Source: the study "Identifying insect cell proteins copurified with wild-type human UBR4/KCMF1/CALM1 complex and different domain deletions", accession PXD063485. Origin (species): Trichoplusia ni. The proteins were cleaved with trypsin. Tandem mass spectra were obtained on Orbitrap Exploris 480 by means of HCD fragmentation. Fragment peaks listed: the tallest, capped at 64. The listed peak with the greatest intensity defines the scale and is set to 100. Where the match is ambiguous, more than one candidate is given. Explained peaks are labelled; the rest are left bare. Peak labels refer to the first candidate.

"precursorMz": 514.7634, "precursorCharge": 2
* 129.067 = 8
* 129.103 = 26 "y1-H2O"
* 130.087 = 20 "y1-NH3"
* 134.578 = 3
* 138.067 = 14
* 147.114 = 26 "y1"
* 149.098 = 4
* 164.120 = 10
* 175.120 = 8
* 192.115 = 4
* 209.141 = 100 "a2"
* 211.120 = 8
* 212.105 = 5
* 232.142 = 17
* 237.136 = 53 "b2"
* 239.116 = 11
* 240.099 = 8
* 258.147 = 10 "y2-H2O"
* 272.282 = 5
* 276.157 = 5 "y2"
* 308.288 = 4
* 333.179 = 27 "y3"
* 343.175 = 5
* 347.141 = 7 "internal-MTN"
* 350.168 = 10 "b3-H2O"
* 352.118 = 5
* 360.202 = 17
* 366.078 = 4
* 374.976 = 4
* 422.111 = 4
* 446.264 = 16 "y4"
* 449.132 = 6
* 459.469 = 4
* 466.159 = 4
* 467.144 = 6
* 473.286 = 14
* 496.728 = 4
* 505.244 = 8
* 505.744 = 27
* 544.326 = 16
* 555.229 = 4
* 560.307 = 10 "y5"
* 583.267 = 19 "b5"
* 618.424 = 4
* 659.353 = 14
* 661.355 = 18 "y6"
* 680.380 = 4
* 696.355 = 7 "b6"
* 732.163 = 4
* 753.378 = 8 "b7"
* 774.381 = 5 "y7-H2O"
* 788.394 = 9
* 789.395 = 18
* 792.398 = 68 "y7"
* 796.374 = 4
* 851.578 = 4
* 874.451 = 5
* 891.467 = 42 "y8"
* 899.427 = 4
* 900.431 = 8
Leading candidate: HVMTNLGEK [99%]
Modifications: none